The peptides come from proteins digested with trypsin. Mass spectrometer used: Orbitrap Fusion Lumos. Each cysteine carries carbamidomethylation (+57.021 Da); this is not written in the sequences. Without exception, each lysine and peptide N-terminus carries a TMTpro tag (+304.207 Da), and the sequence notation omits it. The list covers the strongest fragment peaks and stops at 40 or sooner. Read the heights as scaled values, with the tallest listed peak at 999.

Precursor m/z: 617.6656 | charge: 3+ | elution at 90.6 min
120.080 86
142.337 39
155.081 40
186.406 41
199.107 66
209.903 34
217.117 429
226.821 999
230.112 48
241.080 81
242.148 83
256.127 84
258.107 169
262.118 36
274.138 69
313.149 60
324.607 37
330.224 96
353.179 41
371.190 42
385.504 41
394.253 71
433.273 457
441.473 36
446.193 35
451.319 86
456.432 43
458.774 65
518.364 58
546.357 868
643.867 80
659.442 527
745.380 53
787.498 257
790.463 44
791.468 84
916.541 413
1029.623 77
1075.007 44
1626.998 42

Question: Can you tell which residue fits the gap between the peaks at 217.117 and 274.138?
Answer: The gap amounts to 57.021; the matching residue is glycine (G) at residue mass 57.021.

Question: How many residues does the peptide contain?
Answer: Residue count: 14.

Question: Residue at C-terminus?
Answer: Residue: threonine (T).

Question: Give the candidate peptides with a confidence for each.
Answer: QLLQELQESFGGPT
Conf.: 0.99

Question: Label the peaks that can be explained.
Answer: 546.357 is b2 | 659.442 is b3 | 433.273 is b1 | 217.117 is y2 | 916.541 is b5 | 787.498 is b4 | 258.107 is internal-QE | 120.080 is immonium F | 256.127 is y3-H2O | 242.148 is internal-LQ | 1029.623 is b6 | 274.138 is y3 | 199.107 is y2-H2O | 313.149 is y4-H2O | 518.364 is a2 | 230.112 is internal-QE-CO | 371.190 is internal-LQE | 353.179 is internal-LQE-H2O | 155.081 is internal-GP | 262.118 is internal-FGG

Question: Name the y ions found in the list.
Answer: y2 and y3.

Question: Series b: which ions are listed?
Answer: b1, b2, b3, b4, b5 and b6.

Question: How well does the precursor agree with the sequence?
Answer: The computed m/z is 617.6655; the error is therefore +0.2 ppm.

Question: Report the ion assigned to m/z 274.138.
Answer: The m/z 274.138 peak is y3, meaning the last 3 residues (GPT), charge 1+.